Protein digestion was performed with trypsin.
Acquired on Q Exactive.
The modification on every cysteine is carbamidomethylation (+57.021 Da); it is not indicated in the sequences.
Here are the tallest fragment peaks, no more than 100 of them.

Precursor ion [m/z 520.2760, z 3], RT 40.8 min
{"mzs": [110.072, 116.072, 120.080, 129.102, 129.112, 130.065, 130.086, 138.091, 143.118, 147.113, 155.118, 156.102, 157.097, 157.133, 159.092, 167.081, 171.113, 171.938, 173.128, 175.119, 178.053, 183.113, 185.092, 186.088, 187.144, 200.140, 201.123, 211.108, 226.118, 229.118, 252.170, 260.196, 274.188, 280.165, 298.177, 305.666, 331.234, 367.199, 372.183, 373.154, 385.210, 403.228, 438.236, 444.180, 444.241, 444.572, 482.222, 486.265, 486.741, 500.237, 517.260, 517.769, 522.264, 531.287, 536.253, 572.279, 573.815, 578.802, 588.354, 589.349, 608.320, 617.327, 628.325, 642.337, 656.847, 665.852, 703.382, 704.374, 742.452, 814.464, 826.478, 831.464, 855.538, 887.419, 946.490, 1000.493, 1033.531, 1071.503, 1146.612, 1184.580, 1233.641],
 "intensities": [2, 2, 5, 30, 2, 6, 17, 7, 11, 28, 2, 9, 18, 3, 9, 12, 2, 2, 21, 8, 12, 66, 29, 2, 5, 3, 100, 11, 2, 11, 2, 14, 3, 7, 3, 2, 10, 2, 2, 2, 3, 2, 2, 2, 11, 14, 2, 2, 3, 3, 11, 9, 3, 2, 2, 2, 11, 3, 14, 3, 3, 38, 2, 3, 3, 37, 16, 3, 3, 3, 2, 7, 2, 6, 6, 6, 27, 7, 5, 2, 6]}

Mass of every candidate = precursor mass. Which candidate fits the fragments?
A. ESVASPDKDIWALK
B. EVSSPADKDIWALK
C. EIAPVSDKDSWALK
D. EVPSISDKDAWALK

D
Matching the b and y ions to the spectrum gives 3 for A, 6 for B, 3 for C and 14 for D.

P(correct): 0.99
Ions assigned: 129.102 -> y1-H2O | 130.086 -> y1-NH3 | 147.113 -> y1 | 157.097 -> int(PS-CO) | 159.092 -> imm W | 167.081 -> int(PS-H2O) | 185.092 -> int(PS) | 201.123 -> a2 | 211.108 -> b2-H2O | 229.118 -> b2 | 260.196 -> y2 | 298.177 -> a3 | 331.234 -> y3 | 385.210 -> int(PSIS) | 444.241 -> y12(3+) | 444.572 -> y12(3+) iso1 | 500.237 -> int(PSISD) | 573.815 -> y10(2+) | 588.354 -> y5 | 608.320 -> y11-H2O(2+) | 617.327 -> y11(2+) | 628.325 -> int(PSISDK) | 656.847 -> y12-H2O(2+) | 665.852 -> y12(2+) | 703.382 -> y6 | 831.464 -> y7 | 946.490 -> y8 | 1033.531 -> y9 | 1146.612 -> y10 | 1233.641 -> y11